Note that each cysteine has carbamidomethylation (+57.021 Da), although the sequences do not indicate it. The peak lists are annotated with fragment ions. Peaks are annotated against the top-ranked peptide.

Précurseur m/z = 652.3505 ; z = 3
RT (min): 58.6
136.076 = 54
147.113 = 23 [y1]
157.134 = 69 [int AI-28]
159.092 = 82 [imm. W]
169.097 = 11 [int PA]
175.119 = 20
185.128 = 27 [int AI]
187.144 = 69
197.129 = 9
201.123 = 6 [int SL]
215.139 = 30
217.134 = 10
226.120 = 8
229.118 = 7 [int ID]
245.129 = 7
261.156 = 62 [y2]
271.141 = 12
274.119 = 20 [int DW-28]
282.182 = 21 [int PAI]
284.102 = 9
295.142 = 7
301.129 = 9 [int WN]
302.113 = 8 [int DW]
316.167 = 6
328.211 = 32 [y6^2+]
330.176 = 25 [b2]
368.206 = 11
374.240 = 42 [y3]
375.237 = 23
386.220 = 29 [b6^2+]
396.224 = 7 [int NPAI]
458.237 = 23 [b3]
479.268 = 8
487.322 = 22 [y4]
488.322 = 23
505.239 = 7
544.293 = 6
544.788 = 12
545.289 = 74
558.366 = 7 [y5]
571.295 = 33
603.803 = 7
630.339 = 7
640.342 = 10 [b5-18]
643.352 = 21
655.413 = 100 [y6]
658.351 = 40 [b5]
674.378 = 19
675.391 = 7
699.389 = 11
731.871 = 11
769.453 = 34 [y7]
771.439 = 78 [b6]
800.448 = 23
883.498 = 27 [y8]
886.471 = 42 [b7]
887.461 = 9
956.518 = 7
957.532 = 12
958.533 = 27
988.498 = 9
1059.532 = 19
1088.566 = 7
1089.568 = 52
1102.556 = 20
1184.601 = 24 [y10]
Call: SK[GG]QSLIDWNNPAIINK
Assignment confidence: 99%
Not ruled out: nothing close
Theoretical neutral mass: 1954.0272 Da | Precursor mass error: +1.3 ppm | Intensity explained: 56% | Backbone bonds with an ion: 13 of 15 | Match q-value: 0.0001 | From protein: Proteasome adapter and scaffold protein ECM29 (Ecpas, Q6PDI5) | Measured neutral mass: 1954.030 Da | Residues whose order the peaks leave open: S1-K2, S4-L5

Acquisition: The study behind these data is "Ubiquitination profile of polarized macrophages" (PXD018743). Material from Mus musculus was analysed. Sample conditions: material: macrophages; treatment: vehicle (PBS); extract: K-ε-GG ubiquitin remnant peptide enrichment. Proteins were proteolysed with trypsin. Note that the data were acquired on Q Exactive with HCD fragmentation.